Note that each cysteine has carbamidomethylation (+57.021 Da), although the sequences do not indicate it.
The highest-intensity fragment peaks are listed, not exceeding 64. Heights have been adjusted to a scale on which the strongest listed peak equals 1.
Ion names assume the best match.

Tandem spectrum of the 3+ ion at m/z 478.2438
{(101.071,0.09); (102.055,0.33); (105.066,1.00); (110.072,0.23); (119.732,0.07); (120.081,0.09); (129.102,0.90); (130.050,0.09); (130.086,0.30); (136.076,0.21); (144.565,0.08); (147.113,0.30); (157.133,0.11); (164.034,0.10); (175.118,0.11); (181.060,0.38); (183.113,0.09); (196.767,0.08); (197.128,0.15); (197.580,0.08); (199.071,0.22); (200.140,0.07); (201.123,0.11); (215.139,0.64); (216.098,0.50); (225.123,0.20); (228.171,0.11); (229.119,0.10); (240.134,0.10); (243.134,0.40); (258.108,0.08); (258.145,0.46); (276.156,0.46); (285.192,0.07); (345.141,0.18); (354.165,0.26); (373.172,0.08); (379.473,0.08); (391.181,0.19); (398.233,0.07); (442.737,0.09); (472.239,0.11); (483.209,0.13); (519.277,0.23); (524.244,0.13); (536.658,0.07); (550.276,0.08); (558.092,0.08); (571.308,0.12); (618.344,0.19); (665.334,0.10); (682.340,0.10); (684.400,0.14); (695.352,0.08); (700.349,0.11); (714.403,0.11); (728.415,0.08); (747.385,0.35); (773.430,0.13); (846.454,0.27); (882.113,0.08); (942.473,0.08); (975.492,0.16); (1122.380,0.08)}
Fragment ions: y(1) +K = 147.113, y(2) +E = 276.156, y(3) +D = 391.181, y(4) +K = 519.277, y(5) +V = 618.344, y(6) +E = 747.385, y(7) +V = 846.454, y(8) +E = 975.492, b(2) +SQ = 216.098, b(3) +E = 345.141, y(1)-H2O = 129.102, y(1)-NH3 = 130.086, y(2)-H2O = 258.145, y(3)-H2O = 373.172, b(2)-NH3 = 199.071, precursor-H2O(3+) = 472.239, immonium Q = 101.071, immonium E = 102.055
Ranking:
1. SQELEVEVKDEK (very strong)
Mods: none; Chemical formula: C60H101N15O25; Monoisotopic mass: 1431.7093 Da; Mass error: +0.2 ppm; Matched intensity: 43%; Cleavages seen: 10 of 11; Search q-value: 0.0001; Organism: Dicentrarchus labrax; Order taken from the database: S1-Q2

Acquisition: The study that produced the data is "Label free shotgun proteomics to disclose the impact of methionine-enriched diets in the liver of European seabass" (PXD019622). The material is from Dicentrarchus labrax. Sample details: material: liver; time: 85 days of feeding. Digestion was done with trypsin. The experiment used Q Exactive as its mass spectrometer.